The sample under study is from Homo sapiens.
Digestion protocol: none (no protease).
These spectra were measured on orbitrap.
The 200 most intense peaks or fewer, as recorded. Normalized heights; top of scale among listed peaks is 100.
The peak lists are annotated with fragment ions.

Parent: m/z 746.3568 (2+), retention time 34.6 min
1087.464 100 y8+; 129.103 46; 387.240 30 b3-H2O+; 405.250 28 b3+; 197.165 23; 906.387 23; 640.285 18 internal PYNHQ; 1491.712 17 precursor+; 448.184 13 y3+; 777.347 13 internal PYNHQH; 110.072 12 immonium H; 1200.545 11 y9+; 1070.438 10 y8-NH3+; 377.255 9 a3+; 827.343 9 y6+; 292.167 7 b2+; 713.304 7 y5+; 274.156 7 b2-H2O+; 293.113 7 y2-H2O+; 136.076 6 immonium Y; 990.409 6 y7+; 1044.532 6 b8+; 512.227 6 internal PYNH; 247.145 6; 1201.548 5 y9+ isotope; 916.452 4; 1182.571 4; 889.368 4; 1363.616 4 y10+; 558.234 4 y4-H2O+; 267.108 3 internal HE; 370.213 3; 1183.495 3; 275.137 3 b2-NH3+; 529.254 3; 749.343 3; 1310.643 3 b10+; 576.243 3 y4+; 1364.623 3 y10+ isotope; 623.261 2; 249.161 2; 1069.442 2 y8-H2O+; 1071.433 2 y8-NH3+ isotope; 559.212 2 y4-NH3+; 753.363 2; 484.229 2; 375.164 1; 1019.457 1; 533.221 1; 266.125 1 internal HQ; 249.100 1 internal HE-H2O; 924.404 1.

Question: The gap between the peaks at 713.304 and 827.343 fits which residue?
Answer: The distance between the peaks is 114.039, which fits the residue mass of asparagine (N), 114.043.

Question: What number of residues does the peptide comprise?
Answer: It has 11 residues.

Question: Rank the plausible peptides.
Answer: KYLPYNHQHEY, 99%

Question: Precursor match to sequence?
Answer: theoretical_mz=746.3544; error=+3.2 ppm.

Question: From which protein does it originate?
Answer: Acyl-CoA 6-desaturase (FADS2, O95864), residues 255 to 265.